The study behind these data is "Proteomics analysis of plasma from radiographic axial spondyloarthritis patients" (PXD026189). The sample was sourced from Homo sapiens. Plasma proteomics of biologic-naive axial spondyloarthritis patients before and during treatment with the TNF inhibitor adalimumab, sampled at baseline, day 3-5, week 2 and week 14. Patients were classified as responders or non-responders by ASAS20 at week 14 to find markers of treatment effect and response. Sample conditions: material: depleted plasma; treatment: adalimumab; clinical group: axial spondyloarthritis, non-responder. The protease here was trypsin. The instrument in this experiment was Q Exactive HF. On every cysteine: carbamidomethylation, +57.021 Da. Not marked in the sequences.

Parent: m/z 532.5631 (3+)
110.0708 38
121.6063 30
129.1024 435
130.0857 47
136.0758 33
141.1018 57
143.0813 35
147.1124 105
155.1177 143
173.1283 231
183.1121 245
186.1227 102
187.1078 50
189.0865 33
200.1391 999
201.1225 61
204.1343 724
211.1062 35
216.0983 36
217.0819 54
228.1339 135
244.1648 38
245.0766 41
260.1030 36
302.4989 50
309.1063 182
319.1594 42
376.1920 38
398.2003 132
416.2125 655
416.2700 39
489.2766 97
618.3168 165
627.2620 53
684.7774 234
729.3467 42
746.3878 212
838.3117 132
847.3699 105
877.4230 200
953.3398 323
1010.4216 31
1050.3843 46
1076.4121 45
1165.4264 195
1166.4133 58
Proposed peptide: NLDENYCRN[Deamidated]PDGK, probability 0.98
PTMs: deamidation on N9; Precursor mass error: -0.4 ppm; Share of listed intensity explained: 59%; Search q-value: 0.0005; Precursor neutral mass: 1594.667 Da; Stretches of unproven order: N1-L2, E4-N5, C7-N9
Assigned peaks: 129.1024 is y1-H2O | 130.0857 is y1-NH3 | 136.0758 is imm. Y | 147.1124 is y1 | 186.1227 is y2-H2O | 187.1078 is y2-NH3 | 200.1391 is a2 | 204.1343 is y2 | 211.1062 is b2-NH3 | 217.0819 is DE-CO internal | 228.1339 is b2 | 245.0766 is DE internal | 319.1594 is y3 | 398.2003 is y4-H2O | 416.2125 is y4 | 627.2620 is y10 2+ | 684.7774 is y11 2+ | 847.3699 is y7 | 1010.4216 is y8